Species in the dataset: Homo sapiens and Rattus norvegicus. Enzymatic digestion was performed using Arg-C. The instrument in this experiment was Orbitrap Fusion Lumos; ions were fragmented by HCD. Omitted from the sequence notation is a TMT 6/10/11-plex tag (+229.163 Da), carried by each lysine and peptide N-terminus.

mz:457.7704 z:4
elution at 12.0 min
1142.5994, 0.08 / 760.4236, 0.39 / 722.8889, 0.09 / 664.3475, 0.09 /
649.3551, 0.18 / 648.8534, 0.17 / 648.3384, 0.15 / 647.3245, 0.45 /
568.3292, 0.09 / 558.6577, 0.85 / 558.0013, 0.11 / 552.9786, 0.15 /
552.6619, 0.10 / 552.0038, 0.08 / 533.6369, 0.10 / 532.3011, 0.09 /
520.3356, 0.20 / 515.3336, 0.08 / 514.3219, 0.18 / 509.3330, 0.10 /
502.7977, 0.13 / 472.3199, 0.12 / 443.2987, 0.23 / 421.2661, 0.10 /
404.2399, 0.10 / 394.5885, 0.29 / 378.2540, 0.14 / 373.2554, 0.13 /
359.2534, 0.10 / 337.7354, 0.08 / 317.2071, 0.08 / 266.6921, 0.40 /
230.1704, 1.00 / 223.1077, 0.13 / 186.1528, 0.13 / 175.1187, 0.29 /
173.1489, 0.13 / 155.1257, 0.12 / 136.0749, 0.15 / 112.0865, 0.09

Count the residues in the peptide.
Residues: 9.

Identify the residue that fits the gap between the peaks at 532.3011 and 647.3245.
The step is 115.0234; aspartate (D) has residue mass 115.0269 and matches it.

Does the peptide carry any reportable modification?
No, none.

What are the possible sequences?
SSQDKYEKR
Estimated confidence: firm, 99%
Lower-ranked matches: none found

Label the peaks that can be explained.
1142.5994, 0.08 [?] / 760.4236, 0.39 [?] / 722.8889, 0.09 [?] / 664.3475, 0.09 [?] /
649.3551, 0.18 [b7++ isotope] / 648.8534, 0.17 [b7++] / 648.3384, 0.15 [?] / 647.3245, 0.45 [b4+] /
568.3292, 0.09 [?] / 558.6577, 0.85 [?] / 558.0013, 0.11 [?] / 552.9786, 0.15 [?] /
552.6619, 0.10 [?] / 552.0038, 0.08 [?] / 533.6369, 0.10 [?] / 532.3011, 0.09 [b3+] /
520.3356, 0.20 [?] / 515.3336, 0.08 [?] / 514.3219, 0.18 [?] / 509.3330, 0.10 [?] /
502.7977, 0.13 [b5++] / 472.3199, 0.12 [?] / 443.2987, 0.23 [?] / 421.2661, 0.10 [?] /
404.2399, 0.10 [b2+] / 394.5885, 0.29 [y5+++] / 378.2540, 0.14 [?] / 373.2554, 0.13 [?] /
359.2534, 0.10 [?] / 337.7354, 0.08 [?] / 317.2071, 0.08 [b1+] / 266.6921, 0.40 [y2++] /
230.1704, 1.00 [tag ion] / 223.1077, 0.13 [?] / 186.1528, 0.13 [?] / 175.1187, 0.29 [y1+] /
173.1489, 0.13 [?] / 155.1257, 0.12 [?] / 136.0749, 0.15 [imm(Y)] / 112.0865, 0.09 [imm(R-NH3)]

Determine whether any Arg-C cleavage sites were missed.
Zero missed sites.

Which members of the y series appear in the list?
y1, y2 and y5.

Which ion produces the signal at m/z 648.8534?
m/z 648.8534 corresponds to b7++, i.e. the first 7 residues (SSQDKYE), charge 2+.